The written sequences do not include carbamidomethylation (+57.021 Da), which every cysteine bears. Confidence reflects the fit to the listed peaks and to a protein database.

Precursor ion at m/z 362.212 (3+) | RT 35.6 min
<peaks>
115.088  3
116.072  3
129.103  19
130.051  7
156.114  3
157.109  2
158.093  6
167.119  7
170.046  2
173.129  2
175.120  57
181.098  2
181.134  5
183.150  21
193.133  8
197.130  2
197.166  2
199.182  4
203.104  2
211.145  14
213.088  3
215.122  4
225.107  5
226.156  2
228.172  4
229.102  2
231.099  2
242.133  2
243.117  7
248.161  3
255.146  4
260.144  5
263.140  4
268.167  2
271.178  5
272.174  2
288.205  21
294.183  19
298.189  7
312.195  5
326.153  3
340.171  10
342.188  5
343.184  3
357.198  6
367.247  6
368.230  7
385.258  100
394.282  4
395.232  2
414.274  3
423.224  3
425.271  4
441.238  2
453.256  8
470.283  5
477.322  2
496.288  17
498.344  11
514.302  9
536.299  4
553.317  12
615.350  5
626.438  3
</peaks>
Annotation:
- 175.120: y1 +R
- 288.205: y2 +L
- 385.258: y3 +P
- 193.133: y3++
- 514.302: y4 +E
- 615.350: y5 +T
- 260.144: b2 +KM
- 357.198: b3 +P
- 470.283: b4 +L
- 157.109: y1-H2O
- 158.093: y1-NH3
- 271.178: y2-NH3
- 367.247: y3-H2O
- 368.230: y3-NH3
- 496.288: y4-H2O
- 242.133: b2-H2O
- 243.117: b2-NH3
- 340.171: b3-NH3
- 453.256: b4-NH3
- 553.317: b5-H2O
- 183.150: PL-CO internal
- 203.104: TE-CO internal
- 211.145: PL internal
- 213.088: TE-H2O internal
- 229.102: MP internal
- 231.099: TE internal
- 294.183: PLT-H2O internal
- 312.195: PLT internal
- 342.188: MPL internal
- 441.238: PLTE internal
Candidates, best first:
1. KMPLTEPLR, 99%
Modified residues: none
Matched intensity: 73%
Residues the ladder does not order: K1-M2

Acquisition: In terms of species, the sample is from Homo sapiens. Cleavage enzyme: trypsin. Fragmentation = HCD.